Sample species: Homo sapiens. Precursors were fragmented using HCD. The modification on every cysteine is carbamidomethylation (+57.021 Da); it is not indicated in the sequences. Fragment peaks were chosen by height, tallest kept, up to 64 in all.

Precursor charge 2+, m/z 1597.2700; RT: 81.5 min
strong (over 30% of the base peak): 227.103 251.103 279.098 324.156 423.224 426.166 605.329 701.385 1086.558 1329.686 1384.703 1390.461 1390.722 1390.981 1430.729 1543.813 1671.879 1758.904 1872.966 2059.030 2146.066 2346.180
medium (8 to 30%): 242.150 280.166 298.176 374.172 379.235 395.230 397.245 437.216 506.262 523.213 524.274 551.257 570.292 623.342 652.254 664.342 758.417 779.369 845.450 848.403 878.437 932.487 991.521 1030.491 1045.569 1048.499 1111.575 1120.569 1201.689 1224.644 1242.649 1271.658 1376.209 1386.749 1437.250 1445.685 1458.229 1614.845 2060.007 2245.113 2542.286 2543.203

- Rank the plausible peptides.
  DYFPEPVTVSWNSGALTSGVHTFPAVLQSS (prob. 0.99)

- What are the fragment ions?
  227.103 (int. PE) | 242.150 (int. LQ) | 251.103 (a2) | 279.098 (b2) | 280.166 (int. PVT-H2O) | 298.176 (int. PVT) | 324.156 (int. PEP) | 374.172 (int. FPE) | 397.245 (int. PVTV) | 423.224 (int. PEPV) | 426.166 (b3) | 523.213 (b4) | 524.274 (int. PEPVT) | 623.342 (int. PEPVTV) | 652.254 (b5) | 701.385 (y7) | 932.487 (y9-NH3) | 1030.491 (b9-H2O) | 1048.499 (b9) | 1086.558 (y10) | 1224.644 (y12-H2O) | 1242.649 (y12) | 1271.658 (y25²⁺) | 1329.686 (y13) | 1384.703 (y27²⁺) | 1430.729 (y14) | 1458.229 (y28²⁺) | 1543.813 (y15) | 1614.845 (y16) | 1671.879 (y17) | 1758.904 (y18) | 1872.966 (y19) | 2059.030 (y20) | 2146.066 (y21) | 2245.113 (y22) | 2346.180 (y23) | 2542.286 (y25)

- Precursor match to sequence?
  Taking 1597.2775 as the calculated m/z, the error equals -4.7 ppm.